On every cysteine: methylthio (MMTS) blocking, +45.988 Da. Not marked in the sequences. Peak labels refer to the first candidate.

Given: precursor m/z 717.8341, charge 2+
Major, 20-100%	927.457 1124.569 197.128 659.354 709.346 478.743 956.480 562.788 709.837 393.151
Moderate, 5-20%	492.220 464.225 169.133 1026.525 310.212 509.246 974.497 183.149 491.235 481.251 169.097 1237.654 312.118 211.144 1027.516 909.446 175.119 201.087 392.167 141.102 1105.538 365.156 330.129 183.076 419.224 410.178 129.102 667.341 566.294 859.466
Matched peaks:
* 129.102 = y1-H2O
* 183.076 = b2-H2O
* 201.087 = b2
* 312.118 = b3-H2O
* 330.129 = b3
* 478.743 = y9-H2O^2
* 659.354 = y6
* 859.466 = y8
* 956.480 = y9-H2O
* 974.497 = y9
* 1105.538 = y10
Proposed peptide: EAEMDSIPMGLNK [probable, 90%]
Modified residues: none
Elemental formula: C59H99N15O22S2
Matched intensity: 23%
Cleavages seen: 5 of 12
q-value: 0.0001
Protein match: ATP-dependent RNA helicase DHX8 (Dhx8, A2A4P0)
Residues: 519-531
Probable second peptide in the scan: VPIPAPNEVLNDR (2+, m/z 717.39): y1 175.119, b2 197.128, b3 310.212, y9 1027.516, y10 1124.569, y11 1237.654

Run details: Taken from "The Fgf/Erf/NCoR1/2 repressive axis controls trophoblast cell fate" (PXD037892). Sample: Mus musculus. Sample conditions: strain: TSGFP trophoblast stem cell line; material: trophoblast stem cells; genotype: Tbl1x-3xFlag overexpression; treatment: PD0325901; dose: 3 µM; extract: anti-FLAG co-immunoprecipitation of nuclear extract, on-bead digest; method: Q Exactive HF. Digestion enzyme: trypsin. Fragmentation = HCD.